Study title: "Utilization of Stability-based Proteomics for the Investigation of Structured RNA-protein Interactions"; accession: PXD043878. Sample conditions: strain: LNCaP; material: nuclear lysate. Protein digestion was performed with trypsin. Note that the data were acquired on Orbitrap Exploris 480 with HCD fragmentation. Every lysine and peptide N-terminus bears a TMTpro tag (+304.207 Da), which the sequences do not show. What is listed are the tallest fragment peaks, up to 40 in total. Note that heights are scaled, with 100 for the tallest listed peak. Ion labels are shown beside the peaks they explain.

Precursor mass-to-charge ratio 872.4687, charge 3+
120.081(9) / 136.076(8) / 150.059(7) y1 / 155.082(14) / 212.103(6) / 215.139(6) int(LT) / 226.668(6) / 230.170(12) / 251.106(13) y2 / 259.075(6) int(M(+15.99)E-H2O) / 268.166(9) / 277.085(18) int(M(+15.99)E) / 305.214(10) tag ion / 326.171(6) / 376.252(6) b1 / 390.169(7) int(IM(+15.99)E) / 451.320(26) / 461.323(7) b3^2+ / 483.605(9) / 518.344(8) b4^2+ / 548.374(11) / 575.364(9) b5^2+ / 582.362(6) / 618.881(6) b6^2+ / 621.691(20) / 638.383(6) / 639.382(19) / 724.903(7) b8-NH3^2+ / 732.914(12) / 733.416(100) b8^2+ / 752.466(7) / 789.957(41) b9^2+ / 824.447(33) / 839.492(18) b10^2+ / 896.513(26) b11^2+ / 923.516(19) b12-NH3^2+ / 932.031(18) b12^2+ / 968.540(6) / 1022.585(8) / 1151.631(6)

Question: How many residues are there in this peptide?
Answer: Its length is 18 residues.

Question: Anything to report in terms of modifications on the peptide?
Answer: Yes, the peptide carries oxidation on M14.

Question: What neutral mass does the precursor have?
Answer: The neutral mass is 2614.384 Da, from (m/z − 1.00728) × 3.

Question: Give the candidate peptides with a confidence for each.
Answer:
#1 ALKNNSNDIVNAIM(+15.99)ELTM (firm)

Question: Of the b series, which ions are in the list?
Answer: b1, b3, b4, b5, b6, b8, b9, b10, b11 and b12.

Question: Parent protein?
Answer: Nascent polypeptide-associated complex subunit alpha (NACA, Q13765), residues 198 to 215.

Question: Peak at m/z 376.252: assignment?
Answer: That peak, m/z 376.252, is b1: the first residue (A), charge 1+.